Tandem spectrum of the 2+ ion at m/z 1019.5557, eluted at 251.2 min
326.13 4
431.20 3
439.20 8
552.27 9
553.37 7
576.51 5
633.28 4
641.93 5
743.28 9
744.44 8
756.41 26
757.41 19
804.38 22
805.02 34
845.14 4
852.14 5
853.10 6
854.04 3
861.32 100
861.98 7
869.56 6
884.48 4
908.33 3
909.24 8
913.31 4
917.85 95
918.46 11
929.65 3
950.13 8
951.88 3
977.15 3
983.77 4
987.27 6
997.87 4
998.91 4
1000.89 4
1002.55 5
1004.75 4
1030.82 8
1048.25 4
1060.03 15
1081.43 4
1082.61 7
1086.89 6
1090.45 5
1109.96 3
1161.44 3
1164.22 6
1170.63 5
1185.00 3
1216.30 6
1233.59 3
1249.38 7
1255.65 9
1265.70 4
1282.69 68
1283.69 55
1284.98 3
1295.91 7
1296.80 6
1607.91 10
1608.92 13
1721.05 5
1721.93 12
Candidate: [+229.1629]-ALAEEPQNSLPDIIIW - moderate
Observed mass: 2037.097 Da
Assignments: b10+ 1282.69, b10+ isotope 1283.69, y6+ 756.41, b13+ 1607.91, b5+ 743.28, b8+ 1082.61, y7+ 869.56, b14+ 1721.05, b10-NH3+ 1265.70, y3+ 431.20

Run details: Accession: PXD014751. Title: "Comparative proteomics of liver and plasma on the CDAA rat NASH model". Sample: Rattus norvegicus. The protease used was trypsin. Spectra were recorded on Orbitrap Fusion Lumos using CID fragmentation. Fragments were measured at unit resolution, so match them within 0.5 m/z.